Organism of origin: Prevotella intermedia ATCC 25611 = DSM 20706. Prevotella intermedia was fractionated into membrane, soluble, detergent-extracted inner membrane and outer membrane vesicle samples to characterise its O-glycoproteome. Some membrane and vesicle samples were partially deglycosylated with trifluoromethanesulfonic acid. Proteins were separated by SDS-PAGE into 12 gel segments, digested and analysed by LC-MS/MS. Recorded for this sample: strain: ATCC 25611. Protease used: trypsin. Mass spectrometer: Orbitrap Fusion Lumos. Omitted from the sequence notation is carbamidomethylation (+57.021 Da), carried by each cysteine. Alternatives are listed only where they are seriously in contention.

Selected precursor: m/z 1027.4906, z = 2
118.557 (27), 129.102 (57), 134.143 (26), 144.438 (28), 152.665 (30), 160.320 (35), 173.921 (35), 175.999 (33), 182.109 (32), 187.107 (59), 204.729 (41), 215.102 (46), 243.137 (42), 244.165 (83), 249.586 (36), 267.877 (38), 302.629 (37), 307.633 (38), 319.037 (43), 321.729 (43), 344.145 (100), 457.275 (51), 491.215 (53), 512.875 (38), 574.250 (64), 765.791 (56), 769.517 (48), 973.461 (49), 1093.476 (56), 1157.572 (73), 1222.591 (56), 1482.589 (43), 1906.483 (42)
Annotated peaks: y2 at 244.165 | y10 at 1093.476 | b2 at 215.102 | b3 at 344.145 | b4 at 491.215 | y1-H2O at 129.102 | y11-CH4SO at 1157.572 | b5-H2O at 574.250 | a2 at 187.107
Proposed sequence: DVEFTIQKGDETSVNM[+15.9949]PK
Match confidence: 0.90
PTMs: oxidation on M16; Explained intensity: 38%; Backbone bonds with an ion: 5 of 17; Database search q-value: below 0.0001; Neutral mass: 2052.967 Da; Order taken from the database: D1-V2, T5-K8, G9-M16, P17-K18